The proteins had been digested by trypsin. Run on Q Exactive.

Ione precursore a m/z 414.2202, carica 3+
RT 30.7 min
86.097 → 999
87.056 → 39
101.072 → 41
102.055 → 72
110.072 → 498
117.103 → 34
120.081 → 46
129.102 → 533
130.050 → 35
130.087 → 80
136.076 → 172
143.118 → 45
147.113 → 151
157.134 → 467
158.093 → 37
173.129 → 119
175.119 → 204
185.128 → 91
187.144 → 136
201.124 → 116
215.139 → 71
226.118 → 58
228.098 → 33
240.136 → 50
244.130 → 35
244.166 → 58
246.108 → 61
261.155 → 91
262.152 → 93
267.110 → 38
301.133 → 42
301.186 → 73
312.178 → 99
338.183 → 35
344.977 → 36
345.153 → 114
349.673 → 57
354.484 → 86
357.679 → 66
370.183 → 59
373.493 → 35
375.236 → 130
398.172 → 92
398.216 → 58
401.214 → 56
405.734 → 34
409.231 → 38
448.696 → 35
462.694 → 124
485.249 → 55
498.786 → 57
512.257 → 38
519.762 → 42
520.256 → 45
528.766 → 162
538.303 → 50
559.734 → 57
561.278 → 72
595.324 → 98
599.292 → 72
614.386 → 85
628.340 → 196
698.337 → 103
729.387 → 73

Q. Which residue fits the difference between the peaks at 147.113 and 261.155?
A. The match is asparagine (N): gap 114.042, residue mass 114.043.

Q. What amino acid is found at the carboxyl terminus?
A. K, lysine.

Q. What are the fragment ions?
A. y1 +K at 147.11, y2 +N at 261.16, y3 +H at 398.22, y4 +Y at 561.28, y5 +H at 698.34, y5 2+ at 349.67, y8 2+ +GTI at 485.25, y9 2+ +S at 528.77, b2 +AL at 185.13, y1-H2O at 129.10, y1-NH3 at 130.09, y2-NH3 at 244.13, y9-H2O 2+ at 519.76, y9-NH3 2+ at 520.26, a2 at 157.13, a3 at 244.17, int LS-CO at 173.13, int TI-CO at 187.14, int LS at 201.12, int TI at 215.14, int SGT-H2O at 228.10, int SGT at 246.11, imm(L/I) at 86.10, imm(N) at 87.06, imm(H) at 110.07, imm(Y) at 136.08

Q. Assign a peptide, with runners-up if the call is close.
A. ALSGTIHYHNK, 0.99

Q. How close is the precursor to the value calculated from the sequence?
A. Calculated m/z: 414.2193; error: +2.2 ppm.

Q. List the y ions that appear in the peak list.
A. y1, y2, y3, y4, y5, y8 and y9.